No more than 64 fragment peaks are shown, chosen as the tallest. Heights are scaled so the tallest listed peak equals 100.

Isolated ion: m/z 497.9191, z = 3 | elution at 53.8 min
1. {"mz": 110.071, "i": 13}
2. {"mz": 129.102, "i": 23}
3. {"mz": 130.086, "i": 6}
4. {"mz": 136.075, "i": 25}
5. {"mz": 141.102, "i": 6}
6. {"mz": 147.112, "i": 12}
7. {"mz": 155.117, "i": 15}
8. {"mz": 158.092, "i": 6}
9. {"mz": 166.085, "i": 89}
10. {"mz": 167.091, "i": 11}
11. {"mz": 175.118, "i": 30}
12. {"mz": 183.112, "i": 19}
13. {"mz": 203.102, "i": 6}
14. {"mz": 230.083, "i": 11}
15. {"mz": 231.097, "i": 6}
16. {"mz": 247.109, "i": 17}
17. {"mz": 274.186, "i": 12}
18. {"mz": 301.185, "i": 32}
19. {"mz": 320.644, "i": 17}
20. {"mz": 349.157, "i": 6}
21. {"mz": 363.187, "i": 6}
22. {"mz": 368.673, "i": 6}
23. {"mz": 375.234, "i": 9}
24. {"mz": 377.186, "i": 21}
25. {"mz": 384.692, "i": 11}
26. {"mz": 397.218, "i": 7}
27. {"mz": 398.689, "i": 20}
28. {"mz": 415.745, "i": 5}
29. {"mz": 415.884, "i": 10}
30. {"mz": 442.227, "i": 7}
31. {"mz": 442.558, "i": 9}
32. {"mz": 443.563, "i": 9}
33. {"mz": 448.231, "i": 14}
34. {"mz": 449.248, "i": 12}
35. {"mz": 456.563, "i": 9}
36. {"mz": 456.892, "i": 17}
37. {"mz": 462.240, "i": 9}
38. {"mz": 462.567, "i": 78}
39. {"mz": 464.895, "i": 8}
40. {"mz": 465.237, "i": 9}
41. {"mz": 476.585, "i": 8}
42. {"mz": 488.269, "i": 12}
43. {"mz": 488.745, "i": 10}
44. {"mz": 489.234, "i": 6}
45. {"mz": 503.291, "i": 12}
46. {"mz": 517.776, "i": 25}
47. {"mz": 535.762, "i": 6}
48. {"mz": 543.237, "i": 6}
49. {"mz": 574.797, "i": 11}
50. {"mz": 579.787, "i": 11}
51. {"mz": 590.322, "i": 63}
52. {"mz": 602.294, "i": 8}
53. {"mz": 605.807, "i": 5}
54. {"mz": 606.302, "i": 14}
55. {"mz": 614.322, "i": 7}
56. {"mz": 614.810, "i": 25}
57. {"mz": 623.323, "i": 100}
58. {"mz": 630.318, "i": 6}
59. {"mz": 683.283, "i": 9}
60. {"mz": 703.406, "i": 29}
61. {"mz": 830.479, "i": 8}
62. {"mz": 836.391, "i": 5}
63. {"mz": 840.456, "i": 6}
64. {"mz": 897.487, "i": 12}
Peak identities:
175.118 → y1
274.186 → y2
375.234 → y3
503.291 → y4
590.322 → y5
703.406 → y6
897.487 → y7
449.248 → y7^2
517.776 → y8^2
574.797 → y9^2
623.323 → y10^2
415.884 → y10^3
464.895 → y11^3
247.109 → b2
158.092 → y1-NH3
614.322 → y10-H2O^2
614.810 → y10-NH3^2
183.112 → b2-CH4SO
476.585 → parent-CH4SO^3
349.157 → int(PNH)
543.237 → int(PNHH[+57.0215])
110.071 → immonium H
Leading candidate: VM[+15.9949]PNHH[+57.0215]LSQTVR
Chance of being right: 0.90
Chemical formula: C62H102N22O19S
Calculated mass: 1490.7412 Da
Error: -3.9 ppm
Matched intensity: 42%
Measured neutral mass: 1490.735 Da
Residues whose order the peaks leave open: none

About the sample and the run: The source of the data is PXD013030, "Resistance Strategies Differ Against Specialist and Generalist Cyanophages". Conditions of this sample: organism: Synechococcus; treatment: cyanophage infection. The proteins were cleaved with trypsin. MS/MS on Q Exactive, fragmentation by HCD.